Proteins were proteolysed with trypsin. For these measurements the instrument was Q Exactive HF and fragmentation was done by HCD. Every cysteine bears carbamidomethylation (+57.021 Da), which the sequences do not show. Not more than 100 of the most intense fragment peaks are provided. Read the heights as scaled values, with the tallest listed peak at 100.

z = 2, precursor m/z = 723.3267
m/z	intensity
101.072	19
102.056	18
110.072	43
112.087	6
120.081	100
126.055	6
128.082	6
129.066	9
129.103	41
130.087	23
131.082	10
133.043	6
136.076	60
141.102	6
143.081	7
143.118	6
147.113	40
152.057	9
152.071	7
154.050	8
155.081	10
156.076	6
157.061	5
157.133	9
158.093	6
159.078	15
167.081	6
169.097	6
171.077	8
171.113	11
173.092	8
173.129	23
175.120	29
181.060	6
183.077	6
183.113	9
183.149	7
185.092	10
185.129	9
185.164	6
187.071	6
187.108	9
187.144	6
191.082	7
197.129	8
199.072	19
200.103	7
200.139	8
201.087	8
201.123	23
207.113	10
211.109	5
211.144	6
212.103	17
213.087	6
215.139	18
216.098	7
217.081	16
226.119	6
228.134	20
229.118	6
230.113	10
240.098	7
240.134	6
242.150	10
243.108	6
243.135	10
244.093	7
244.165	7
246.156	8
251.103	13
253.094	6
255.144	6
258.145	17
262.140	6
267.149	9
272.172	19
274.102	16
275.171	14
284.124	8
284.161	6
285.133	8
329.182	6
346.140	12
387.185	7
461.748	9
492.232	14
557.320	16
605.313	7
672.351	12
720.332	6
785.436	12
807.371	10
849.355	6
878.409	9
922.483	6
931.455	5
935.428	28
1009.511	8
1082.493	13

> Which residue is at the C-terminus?
K (lysine).

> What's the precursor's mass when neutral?
1444.639 Da. Working: subtract the proton mass 1.00728 from the m/z, then multiply by 2.

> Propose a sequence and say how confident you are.
1. ESFFGASDISEEK (99%)

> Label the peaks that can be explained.
y1 at 147.113, y4 at 492.232, y5 at 605.313, y6 at 720.332, y7 at 807.371, y8 at 878.409, y9 at 935.428, y10 at 1082.493, b2 at 217.081, y1-H2O at 129.103, y1-NH3 at 130.087, y2-H2O at 258.145, y3-H2O at 387.185, b2-H2O at 199.072, b3-H2O at 346.140, a1 at 102.056, internal GAS at 216.098, internal ASD at 274.102, immonium F at 120.081

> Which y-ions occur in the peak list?
y1, y4, y5, y6, y7, y8, y9 and y10.

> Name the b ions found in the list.
b2.

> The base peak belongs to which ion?
The ion observed at m/z 120.081 is immonium F. It represents the immonium ion of phenylalanine.